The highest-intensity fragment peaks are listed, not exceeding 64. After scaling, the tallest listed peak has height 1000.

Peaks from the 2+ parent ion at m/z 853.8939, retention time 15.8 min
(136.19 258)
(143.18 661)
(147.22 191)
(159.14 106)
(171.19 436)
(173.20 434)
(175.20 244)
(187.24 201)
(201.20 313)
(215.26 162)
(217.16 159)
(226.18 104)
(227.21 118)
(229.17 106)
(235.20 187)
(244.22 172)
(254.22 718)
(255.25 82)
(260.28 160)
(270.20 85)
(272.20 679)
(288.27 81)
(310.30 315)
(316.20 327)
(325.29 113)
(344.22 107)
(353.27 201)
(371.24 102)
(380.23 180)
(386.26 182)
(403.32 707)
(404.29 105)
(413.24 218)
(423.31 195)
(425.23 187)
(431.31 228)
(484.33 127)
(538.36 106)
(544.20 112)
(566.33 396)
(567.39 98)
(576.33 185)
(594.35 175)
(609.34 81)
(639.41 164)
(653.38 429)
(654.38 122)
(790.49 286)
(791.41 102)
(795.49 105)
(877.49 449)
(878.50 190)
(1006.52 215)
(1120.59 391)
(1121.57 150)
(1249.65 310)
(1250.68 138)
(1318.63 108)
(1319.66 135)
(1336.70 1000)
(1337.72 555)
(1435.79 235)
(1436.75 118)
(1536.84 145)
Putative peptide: GITVSENESHSYPMR
P(correct): 99%
Molecular formula: C71H111N21O26S
Monoisotopic mass: 1705.7730 Da
Error: +0.2 ppm
Explained intensity: 65%
Backbone bonds with an ion: 12 of 14
Protein match: Larval-specific very high density lipoprotein precursor (726182, A0A7M6UWP8)
Residues: 1431-1445
Protein's organism: Apis mellifera
Precursor neutral mass: 1705.773 Da
Residues whose order the peaks leave open: G1-I2, P13-M14
Ions assigned: y11 (1336.70) | b3-H2O (254.22) | y3 (403.32) | b3 (272.20) | a2 (143.18) | y11 M+1 (1337.72) | y7 (877.49) | b2 (171.19) | y5 (653.38) | y4 (566.33) | y9 (1120.59) | y10 (1249.65) | y6 (790.49) | imm. Y (136.19) | y1 (175.20) | y12 (1435.79) | y8 (1006.52) | b4-H2O (353.27) | y7 M+1 (878.50) | y3-NH3 (386.26) | a3 (244.22) | y9 M+1 (1121.57) | y13 (1536.84) | y10 M+1 (1250.68) | y11-NH3 (1319.66) | y5 M+1 (654.38) | y12 M+1 (1436.75) | y11-H2O (1318.63) | y3 M+1 (404.29) | y6 M+1 (791.41) | b4 (371.24) | y4 M+1 (567.39) | y2-H2O (288.27)

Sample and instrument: Derived from Apis mellifera. Sample details: material: hemocytes; extract: cell-surface tryptic shaving peptides. The proteins underwent trypsin digestion. For these measurements the instrument was Orbitrap Exploris 240 and fragmentation was done by HCD. Fragment tolerance: 0.5 m/z.